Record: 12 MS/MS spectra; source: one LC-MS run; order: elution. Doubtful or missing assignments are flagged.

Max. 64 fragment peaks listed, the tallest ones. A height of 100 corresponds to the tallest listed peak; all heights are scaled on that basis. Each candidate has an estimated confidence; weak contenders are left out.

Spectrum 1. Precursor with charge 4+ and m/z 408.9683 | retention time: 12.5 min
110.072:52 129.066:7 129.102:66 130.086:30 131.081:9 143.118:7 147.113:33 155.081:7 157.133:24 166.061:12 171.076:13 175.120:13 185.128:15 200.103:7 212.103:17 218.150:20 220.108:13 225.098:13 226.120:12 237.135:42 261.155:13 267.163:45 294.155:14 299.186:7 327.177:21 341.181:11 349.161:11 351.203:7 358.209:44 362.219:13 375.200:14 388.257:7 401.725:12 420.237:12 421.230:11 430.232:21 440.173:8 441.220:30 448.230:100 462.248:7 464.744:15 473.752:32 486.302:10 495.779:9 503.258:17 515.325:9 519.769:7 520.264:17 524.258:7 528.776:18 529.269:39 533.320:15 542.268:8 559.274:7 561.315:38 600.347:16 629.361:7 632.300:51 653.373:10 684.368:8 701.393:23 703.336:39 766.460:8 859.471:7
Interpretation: [Delta:H(2)C(2)]-RGSNTTSHLHQAVAK
Chance of being right: 0.80
Alternative assignments: another sequence or form (0.20)
Marked peaks: 110.07 [Imm-H]; 129.10 [y1-H2O]; 130.09 [y1-NH3]; 147.11 [y1]; 218.15 [y2]; 299.19 [a3]; 327.18 [b3]; 388.26 [y4]; 441.22 [b4]; 495.78 [y9^2+]; 524.26 [b5-H2O]; 542.27 [b5]; 559.27 [b10^2+]; 653.37 [y6]; 766.46 [y7]

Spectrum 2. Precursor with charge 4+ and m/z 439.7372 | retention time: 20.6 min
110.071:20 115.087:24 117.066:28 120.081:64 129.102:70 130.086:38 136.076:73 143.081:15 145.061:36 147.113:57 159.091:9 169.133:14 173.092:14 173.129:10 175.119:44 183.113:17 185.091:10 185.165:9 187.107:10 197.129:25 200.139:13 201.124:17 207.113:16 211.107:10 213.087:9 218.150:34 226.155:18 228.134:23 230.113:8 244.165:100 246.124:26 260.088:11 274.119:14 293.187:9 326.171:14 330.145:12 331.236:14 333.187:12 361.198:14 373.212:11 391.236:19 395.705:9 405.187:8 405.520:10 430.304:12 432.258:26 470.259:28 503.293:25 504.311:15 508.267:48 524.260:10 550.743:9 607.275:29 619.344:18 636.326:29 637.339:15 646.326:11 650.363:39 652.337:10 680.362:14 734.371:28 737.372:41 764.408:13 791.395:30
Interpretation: [Delta:H(2)C(2)]-LGETYKDHENIVIAK
Chance of being right: 0.90
Alternative assignments: nothing close
Marked peaks: 110.07 [Imm-H]; 129.10 [y1-H2O]; 130.09 [y1-NH3]; 136.08 [Imm-Y]; 147.11 [y1]; 169.13 [a2]; 197.13 [b2]; 200.14 [y2-H2O]; 201.12 [y2-NH3]; 218.15 [y2]; 326.17 [b3]; 331.24 [y3]; 405.19 [b10^3+]; 405.52 [b10^3+ 13C]; 430.30 [y4]; 607.28 [b10^2+]

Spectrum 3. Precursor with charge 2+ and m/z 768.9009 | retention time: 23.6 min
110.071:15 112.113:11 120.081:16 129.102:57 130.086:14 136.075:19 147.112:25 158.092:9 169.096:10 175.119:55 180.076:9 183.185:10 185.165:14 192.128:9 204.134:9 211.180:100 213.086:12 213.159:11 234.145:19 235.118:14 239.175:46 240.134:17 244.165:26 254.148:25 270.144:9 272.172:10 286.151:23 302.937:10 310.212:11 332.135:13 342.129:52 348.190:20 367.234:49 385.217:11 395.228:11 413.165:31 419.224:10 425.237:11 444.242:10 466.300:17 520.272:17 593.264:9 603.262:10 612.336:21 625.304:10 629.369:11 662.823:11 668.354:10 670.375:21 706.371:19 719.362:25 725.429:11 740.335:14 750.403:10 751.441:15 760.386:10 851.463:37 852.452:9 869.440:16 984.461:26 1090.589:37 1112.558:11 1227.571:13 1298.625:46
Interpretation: [Delta:H(2)C(2)]-IVADKDYSVTANSK
Chance of being right: 0.85
Alternative assignments: another sequence or form (0.15)
Marked peaks: 112.11 [a1]; 129.10 [y1-H2O]; 130.09 [y1-NH3]; 136.08 [Imm-Y]; 147.11 [y1]; 211.18 [a2]; 234.15 [y2]; 239.18 [b2]; 310.21 [b3]; 348.19 [y3]; 419.22 [y4]; 425.24 [b4]; 520.27 [y5]; 668.35 [b6]; 706.37 [y7]; 760.39 [prec-NH3^2+]; 869.44 [y8]; 984.46 [y9]; 1112.56 [y10]; 1227.57 [y11]; 1298.63 [y12]

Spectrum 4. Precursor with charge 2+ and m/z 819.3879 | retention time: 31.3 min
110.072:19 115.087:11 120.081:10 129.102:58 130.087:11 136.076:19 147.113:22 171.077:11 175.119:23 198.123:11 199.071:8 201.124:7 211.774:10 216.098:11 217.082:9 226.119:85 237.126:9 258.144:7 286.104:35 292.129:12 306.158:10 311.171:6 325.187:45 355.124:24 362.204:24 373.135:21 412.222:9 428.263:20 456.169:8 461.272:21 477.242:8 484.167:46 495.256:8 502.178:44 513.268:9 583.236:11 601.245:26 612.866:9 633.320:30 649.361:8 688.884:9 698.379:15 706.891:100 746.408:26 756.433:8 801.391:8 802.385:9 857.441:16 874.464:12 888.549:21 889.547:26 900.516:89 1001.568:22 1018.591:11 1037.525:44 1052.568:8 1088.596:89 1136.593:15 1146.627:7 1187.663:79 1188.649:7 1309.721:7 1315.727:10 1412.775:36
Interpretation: [Delta:H(2)C(2)]-SGDSEVYQLGDVSQK
Chance of being right: 0.90
Alternative assignments: nothing close
Marked peaks: 129.10 [y1-H2O]; 130.09 [y1-NH3]; 136.08 [Imm-Y]; 147.11 [y1]; 171.08 [b2]; 258.14 [y2-NH3]; 286.10 [b3]; 355.12 [b4-H2O]; 362.20 [y3]; 373.14 [b4]; 461.27 [y4]; 484.17 [b5-H2O]; 502.18 [b5]; 583.24 [b6-H2O]; 601.25 [b6]; 633.32 [y6]; 746.41 [y7]; 857.44 [y8-NH3]; 874.46 [y8]; 1037.53 [y9]; 1136.59 [y10]

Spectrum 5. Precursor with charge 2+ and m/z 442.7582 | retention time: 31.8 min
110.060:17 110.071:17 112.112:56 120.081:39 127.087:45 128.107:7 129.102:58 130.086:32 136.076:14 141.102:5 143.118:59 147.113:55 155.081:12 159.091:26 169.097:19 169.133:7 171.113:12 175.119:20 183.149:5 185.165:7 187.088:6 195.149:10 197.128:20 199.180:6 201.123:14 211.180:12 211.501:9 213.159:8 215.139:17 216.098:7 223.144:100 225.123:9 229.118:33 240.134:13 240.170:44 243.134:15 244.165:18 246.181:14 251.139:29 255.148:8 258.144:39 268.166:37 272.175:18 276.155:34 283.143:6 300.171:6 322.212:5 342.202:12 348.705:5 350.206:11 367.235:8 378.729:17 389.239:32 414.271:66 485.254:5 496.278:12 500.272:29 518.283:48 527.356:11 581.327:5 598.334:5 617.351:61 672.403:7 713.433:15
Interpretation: [Delta:H(2)C(2)]-QLVEIEK
Chance of being right: 0.90
Alternative assignments: nothing close
Marked peaks: 127.09 [a1]; 129.10 [y1-H2O]; 130.09 [y1-NH3]; 147.11 [y1]; 155.08 [b1]; 240.17 [a2]; 251.14 [b2-NH3]; 258.14 [y2-H2O]; 268.17 [b2]; 276.16 [y2]; 300.17 [y5-H2O^2+]; 342.20 [int LVE]; 350.21 [b3-NH3]; 367.24 [b3]; 389.24 [y3]; 496.28 [b4]; 500.27 [y4-H2O]; 518.28 [y4]; 617.35 [y5]

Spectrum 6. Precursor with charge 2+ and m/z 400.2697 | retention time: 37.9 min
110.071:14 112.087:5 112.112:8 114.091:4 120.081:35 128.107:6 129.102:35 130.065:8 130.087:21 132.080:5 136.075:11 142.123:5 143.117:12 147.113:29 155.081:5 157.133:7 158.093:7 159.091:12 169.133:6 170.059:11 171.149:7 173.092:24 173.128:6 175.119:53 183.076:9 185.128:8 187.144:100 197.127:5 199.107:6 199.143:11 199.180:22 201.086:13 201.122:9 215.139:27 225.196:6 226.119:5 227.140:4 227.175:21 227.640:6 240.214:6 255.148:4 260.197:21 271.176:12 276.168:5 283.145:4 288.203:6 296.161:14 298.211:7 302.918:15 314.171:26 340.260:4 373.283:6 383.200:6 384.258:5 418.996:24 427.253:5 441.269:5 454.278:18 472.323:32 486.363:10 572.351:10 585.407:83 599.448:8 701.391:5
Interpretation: AEIILLK
Chance of being right: 0.65
Alternative assignments: [Delta:H(2)C(2)]-SSLIILK (0.10); another sequence or form (0.25)
The fragments do not clearly separate these candidates.
Marked peaks for the first candidate: 129.10 [y1-H2O]; 130.09 [y1-NH3]; 147.11 [y1]; 173.09 [a2]; 183.08 [b2-H2O]; 201.09 [b2]; 260.20 [y2]; 296.16 [b3-H2O]; 314.17 [b3]; 373.28 [y3]; 427.25 [b4]; 486.36 [y4]; 599.45 [y5]

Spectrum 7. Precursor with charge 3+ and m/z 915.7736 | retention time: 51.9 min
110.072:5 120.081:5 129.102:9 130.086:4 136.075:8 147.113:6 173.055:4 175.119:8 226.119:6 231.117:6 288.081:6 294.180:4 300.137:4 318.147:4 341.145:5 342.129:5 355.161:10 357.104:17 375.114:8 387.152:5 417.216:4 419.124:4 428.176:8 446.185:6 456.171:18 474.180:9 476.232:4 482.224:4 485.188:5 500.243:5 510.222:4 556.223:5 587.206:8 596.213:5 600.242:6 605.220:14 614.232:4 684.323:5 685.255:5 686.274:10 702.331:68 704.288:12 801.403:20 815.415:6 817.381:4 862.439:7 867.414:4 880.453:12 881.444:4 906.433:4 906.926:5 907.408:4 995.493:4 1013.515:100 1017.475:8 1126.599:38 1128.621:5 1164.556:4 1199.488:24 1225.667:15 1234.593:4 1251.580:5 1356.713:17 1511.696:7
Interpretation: N[Deamidated]HNSLLSLPQEPYSFSEPAQQAMR
Chance of being right: 0.50
Alternative assignments: NHN[Deamidated]SLLSLPQEPYSFSEPAQQAMR (0.35); another sequence or form (0.15)
Too few site-determining ions to place the modification firmly.
Marked peaks for the first candidate: 110.07 [Imm-H]; 120.08 [Imm-F]; 136.08 [Imm-Y]; 175.12 [y1]; 801.40 [y7]; 862.44 [b8-H2O]; 880.45 [b8]; 1017.48 [y9]; 1164.56 [y10]; 1251.58 [y11]; 1511.70 [y13]

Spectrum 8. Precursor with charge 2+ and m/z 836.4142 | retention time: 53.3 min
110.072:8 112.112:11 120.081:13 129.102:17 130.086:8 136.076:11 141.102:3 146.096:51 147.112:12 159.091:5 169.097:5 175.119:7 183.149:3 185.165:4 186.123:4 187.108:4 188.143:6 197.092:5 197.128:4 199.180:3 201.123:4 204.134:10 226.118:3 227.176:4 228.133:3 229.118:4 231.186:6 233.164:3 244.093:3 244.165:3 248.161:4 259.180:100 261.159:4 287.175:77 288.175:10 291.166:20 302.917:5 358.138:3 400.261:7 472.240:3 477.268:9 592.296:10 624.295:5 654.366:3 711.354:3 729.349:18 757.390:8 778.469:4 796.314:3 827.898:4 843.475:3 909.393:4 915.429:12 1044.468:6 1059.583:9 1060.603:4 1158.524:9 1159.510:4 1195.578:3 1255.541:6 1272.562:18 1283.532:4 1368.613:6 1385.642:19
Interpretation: [Delta:H(2)C(2)]-IFINNEWHDSVSGK
Chance of being right: 0.85
Alternative assignments: another sequence or form (0.15)
Marked peaks: 110.07 [Imm-H]; 112.11 [a1]; 120.08 [Imm-F]; 129.10 [y1-H2O]; 130.09 [y1-NH3]; 147.11 [y1]; 159.09 [Imm-W]; 186.12 [y2-H2O]; 187.11 [y2-NH3]; 204.13 [y2]; 228.13 [int IN]; 233.16 [int FI-CO]; 244.09 [int NE]; 259.18 [a2]; 261.16 [int FI]; 287.18 [b2]; 291.17 [y3]; 358.14 [int NNE]; 400.26 [b3]; 477.27 [y5]; 592.30 [y6]; 711.35 [y7-H2O]; 729.35 [y7]; 757.39 [b6]; 827.90 [prec-NH3^2+]; 915.43 [y8]; 1044.47 [y9]; 1158.52 [y10]; 1255.54 [y11-NH3]; 1272.56 [y11]; 1368.61 [y12-NH3]; 1385.64 [y12]

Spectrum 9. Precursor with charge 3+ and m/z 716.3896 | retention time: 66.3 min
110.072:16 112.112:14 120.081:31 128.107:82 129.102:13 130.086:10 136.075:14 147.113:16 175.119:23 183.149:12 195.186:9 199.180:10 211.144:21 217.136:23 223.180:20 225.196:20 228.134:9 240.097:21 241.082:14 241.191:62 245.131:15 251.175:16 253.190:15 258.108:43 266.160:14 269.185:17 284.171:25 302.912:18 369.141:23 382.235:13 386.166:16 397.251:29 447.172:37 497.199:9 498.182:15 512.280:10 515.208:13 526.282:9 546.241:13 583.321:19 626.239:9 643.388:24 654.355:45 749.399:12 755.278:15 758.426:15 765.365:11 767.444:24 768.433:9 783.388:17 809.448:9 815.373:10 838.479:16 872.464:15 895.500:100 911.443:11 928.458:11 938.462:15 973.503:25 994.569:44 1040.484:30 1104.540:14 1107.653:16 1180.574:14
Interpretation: [Acetyl]-LIQEQEQELVGALAADLHK
Chance of being right: 0.85
Alternative assignments: another sequence or form (0.15)
Marked peaks: 110.07 [Imm-H]; 128.11 [a1]; 129.10 [y1-H2O]; 130.09 [y1-NH3]; 147.11 [y1]; 228.13 [int VGA]; 240.10 [int QE-H2O]; 241.19 [a2]; 251.18 [b2-H2O]; 258.11 [int QE]; 266.16 [y2-H2O]; 269.19 [b2]; 284.17 [y2]; 386.17 [int QEQ]; 397.25 [b3]; 512.28 [y4]; 515.21 [int QEQE]; 526.28 [b4]; 583.32 [y5]; 654.36 [b5]; 765.37 [b6-H2O]; 767.44 [y7]; 783.39 [b6]; 838.48 [y8]; 895.50 [y9]; 911.44 [b7]; 994.57 [y10]; 1040.48 [b8]; 1107.65 [y11]

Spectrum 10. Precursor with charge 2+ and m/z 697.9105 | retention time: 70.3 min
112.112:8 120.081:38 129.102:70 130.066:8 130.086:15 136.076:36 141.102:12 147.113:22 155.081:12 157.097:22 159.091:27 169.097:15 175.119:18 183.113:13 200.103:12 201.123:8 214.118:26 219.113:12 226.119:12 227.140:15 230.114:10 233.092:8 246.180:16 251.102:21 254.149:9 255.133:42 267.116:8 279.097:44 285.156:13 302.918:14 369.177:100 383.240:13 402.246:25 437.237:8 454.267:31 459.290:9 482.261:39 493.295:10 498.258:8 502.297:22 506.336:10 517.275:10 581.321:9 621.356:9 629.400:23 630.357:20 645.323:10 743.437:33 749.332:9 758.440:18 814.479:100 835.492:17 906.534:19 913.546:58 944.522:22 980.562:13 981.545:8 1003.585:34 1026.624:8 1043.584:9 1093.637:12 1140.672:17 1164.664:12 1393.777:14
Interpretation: [Delta:H(2)C(2)]-LDNLVAILDINR
Chance of being right: 0.90
Alternative assignments: nothing close
Marked peaks: 112.11 [a1]; 175.12 [y1]; 227.14 [a2]; 255.13 [b2]; 369.18 [b3]; 402.25 [y3]; 454.27 [a4]; 482.26 [b4]; 517.28 [y4]; 630.36 [y5]; 743.44 [y6]; 814.48 [y7]; 913.55 [y8]; 1026.62 [y9]; 1140.67 [y10]

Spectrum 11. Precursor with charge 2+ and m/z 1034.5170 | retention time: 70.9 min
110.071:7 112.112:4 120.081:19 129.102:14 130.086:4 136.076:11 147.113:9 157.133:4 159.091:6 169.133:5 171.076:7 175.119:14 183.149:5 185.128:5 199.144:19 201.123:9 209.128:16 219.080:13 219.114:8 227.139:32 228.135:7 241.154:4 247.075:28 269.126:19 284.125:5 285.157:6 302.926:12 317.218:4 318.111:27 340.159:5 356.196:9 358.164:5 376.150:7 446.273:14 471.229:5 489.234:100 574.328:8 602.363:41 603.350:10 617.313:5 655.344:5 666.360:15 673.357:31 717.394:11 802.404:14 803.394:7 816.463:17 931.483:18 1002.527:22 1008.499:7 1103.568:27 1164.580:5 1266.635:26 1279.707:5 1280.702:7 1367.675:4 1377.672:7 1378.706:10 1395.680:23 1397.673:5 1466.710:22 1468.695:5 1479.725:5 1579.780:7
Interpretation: [Delta:H(2)C(2)]-ISFDLAEYTADVDGVGTLR
Chance of being right: 0.85
Alternative assignments: another sequence or form (0.15)
Marked peaks: 112.11 [a1]; 120.08 [Imm-F]; 136.08 [Imm-Y]; 157.13 [int LA-CO]; 175.12 [y1]; 185.13 [int LA]; 199.14 [a2]; 209.13 [b2-H2O]; 227.14 [b2]; 356.20 [b3-H2O]; 446.27 [y4]; 471.23 [b4-H2O]; 489.23 [b4]; 602.36 [y6]; 655.34 [b6-H2O]; 673.36 [b6]; 717.39 [y7]; 802.40 [b7]; 816.46 [y8]; 931.48 [y9]; 1002.53 [y10]; 1103.57 [y11]; 1266.64 [y12]; 1377.67 [y13-H2O]; 1395.68 [y13]; 1466.71 [y14]; 1579.78 [y15]

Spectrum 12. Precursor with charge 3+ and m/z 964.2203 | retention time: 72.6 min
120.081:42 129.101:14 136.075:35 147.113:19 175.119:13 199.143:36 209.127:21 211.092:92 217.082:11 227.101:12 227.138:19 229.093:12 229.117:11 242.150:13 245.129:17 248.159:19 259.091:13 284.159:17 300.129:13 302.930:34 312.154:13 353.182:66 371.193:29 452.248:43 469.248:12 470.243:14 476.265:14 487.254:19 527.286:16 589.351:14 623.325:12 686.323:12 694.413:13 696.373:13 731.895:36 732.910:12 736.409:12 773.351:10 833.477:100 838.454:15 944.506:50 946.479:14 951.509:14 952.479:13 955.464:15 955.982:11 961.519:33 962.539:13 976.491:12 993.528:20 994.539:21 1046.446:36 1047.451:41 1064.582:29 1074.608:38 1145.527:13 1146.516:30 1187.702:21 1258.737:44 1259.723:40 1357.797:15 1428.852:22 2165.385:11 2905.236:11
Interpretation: [Acetyl]-ALGSVGPVDLLVNNAAVALLQPFLEVTK
Chance of being right: 0.85
Alternative assignments: another sequence or form (0.15)
Marked peaks: 120.08 [Imm-F]; 129.10 [y1-H2O]; 147.11 [y1]; 199.14 [a2]; 209.13 [b2-H2O]; 227.14 [b2]; 229.09 [int NN]; 229.12 [int DL]; 242.15 [int LQ]; 245.13 [int PF]; 248.16 [y2]; 284.16 [b3]; 300.13 [int NNA]; 312.15 [int PVD]; 353.18 [b4-H2O]; 371.19 [b4]; 452.25 [b5-H2O]; 476.27 [y4]; 487.25 [int PFLE]; 527.29 [b6]; 589.35 [y5]; 736.41 [y6]; 833.48 [y7]; 944.51 [y8-NH3]; 951.51 [b10]; 961.52 [y8]; 1064.58 [b11]; 1074.61 [y9]; 1187.70 [y10]; 1258.74 [y11]; 1259.72 [b13-H2O]; 1357.80 [y12]; 1428.85 [y13]

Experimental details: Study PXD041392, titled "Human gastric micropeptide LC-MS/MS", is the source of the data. The sample was obtained from Homo sapiens. Tissue or cells lysed in urea/thiourea/CHAPS buffer, sequential ultrafiltration (30, 10, 3 kDa); 3–10 kDa and <3 kDa fractions trypsin digested; nano C18 LC, data-dependent MS/MS on Orbitrap, Mascot search against ORF library. Sample details: extract: 3-10 kDa ultrafiltration fraction. Protease for the digest: trypsin. Tandem mass spectra were obtained on Orbitrap Fusion Lumos by means of HCD fragmentation.